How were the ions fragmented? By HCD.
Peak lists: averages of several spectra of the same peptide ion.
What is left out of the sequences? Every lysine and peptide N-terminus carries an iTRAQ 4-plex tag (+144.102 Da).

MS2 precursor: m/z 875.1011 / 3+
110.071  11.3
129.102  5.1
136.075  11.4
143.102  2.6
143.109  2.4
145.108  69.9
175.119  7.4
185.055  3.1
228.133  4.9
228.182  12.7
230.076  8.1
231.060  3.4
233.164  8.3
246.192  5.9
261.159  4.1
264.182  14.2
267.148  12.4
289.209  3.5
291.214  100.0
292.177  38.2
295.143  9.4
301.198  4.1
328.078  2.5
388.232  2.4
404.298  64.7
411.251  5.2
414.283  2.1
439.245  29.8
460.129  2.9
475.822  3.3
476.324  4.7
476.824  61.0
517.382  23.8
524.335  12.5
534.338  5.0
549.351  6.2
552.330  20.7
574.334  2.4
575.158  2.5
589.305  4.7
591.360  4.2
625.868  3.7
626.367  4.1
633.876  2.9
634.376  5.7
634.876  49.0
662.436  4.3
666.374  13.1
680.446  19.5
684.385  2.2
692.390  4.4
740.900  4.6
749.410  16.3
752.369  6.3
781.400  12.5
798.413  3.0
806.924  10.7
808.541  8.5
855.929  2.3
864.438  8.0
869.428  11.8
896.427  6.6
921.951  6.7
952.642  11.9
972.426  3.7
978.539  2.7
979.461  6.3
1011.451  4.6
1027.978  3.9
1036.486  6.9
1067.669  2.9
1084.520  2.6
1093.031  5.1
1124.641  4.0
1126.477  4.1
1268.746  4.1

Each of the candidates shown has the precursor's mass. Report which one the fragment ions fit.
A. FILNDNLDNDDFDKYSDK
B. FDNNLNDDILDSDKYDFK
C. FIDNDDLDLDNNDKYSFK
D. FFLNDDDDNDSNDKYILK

D
b and y ions with a match: 2 for A, 2 for B, 2 for C and 28 for D.

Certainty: 0.99
Assigned peaks: y1 at 291.214, y2 at 404.298, y3 at 517.382, y4 at 680.446, y5 at 952.642, y5²⁺ at 476.824, y6 at 1067.669, y6²⁺ at 534.338, y7²⁺ at 591.360, y8 at 1268.746, y8²⁺ at 634.876, y9²⁺ at 692.390, y10²⁺ at 749.410, y11²⁺ at 806.924, y12²⁺ at 864.438, y13²⁺ at 921.951, y14²⁺ at 979.461, y15²⁺ at 1036.486, y16²⁺ at 1093.031, b1 at 292.177, b2 at 439.245, b3 at 552.330, b4 at 666.374, b5 at 781.400, b6 at 896.427, b7 at 1011.451, b8 at 1126.477, b14²⁺ at 972.426, y4-H2O at 662.436, y8-H2O²⁺ at 625.868, y8-NH3²⁺ at 626.367, y10-NH3²⁺ at 740.900, y11-NH3²⁺ at 798.413, y12-NH3²⁺ at 855.929, y15-NH3²⁺ at 1027.978, y16-NH3²⁺ at 1084.520, a1 at 264.182, a2 at 411.251, a3 at 524.335, precursor-NH3³⁺ at 869.428, int(LN) at 228.133, int(ND) at 230.076, int(DD) at 231.060, int(FL-CO) at 233.164, int(FL) at 261.159, int(DK) at 388.232, int(NDDD) at 460.129, int(KYI) at 549.351, int(SNDK) at 589.305, imm Y at 136.075, intact tag at 145.108